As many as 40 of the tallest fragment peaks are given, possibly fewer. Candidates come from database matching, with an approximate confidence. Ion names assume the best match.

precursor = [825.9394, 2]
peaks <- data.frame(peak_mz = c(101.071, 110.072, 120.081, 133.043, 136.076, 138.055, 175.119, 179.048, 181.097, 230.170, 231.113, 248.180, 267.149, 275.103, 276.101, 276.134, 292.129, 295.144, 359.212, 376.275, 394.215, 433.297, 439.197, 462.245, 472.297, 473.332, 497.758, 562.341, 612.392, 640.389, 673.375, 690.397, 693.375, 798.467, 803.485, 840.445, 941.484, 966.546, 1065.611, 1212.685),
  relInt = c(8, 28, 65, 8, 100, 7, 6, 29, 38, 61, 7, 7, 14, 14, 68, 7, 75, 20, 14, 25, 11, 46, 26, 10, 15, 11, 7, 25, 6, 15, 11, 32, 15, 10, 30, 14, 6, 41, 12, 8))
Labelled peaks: {"376.275": "y1", "433.297": "y2", "562.341": "y3", "690.397": "y4", "803.485": "y5", "966.546": "y6", "1065.611": "y7", "1212.685": "y8", "292.129": "b2", "439.197": "b3", "673.375": "y4-NH3", "275.103": "b2-NH3", "267.149": "int FF-CO", "276.134": "int QF", "295.144": "int FF", "394.215": "int FFV", "101.071": "immonium Q", "120.081": "immonium F", "136.076": "immonium Y", "230.170": "cleaved tag"}
Match: YQFFVYLQEGK(+229.16) - 99%
Intensity explained: 66%; Cleavages seen: 9 of 10; Measured neutral mass: 1649.864 Da

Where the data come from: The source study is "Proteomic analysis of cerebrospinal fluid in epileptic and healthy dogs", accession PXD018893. Organism: Canis lupus familiaris. Enzymatic digestion was performed using trypsin. For these measurements the instrument was Q Exactive Plus.